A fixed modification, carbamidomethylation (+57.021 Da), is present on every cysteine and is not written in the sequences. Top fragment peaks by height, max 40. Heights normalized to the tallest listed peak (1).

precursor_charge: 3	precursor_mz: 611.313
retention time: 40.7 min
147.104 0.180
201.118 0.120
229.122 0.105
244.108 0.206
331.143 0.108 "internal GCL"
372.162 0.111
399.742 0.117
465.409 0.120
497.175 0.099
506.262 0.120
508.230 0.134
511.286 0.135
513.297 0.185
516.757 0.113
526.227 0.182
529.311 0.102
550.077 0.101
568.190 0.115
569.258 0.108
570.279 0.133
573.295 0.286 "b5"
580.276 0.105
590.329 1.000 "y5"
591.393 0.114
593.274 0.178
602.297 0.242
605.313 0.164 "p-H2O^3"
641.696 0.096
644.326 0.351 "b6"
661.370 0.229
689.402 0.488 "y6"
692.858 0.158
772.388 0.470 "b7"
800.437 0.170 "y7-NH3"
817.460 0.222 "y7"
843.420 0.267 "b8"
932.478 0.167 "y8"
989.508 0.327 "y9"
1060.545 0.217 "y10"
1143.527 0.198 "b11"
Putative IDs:
  KTLDDAQAGDQVGCLLK (prob. 99%)
Calculated mass: 1830.9146 Da
Share of listed intensity explained: 55%
Bond coverage: 8 of 16
Observed mass: 1830.917 Da

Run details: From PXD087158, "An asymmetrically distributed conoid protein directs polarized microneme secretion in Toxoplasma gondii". The sample under study is from Toxoplasma gondii ME49. Sample details: extract: streptavidin enrichment of biotinylated proteins, in-gel tryptic digest. Enzyme used for proteolysis: trypsin.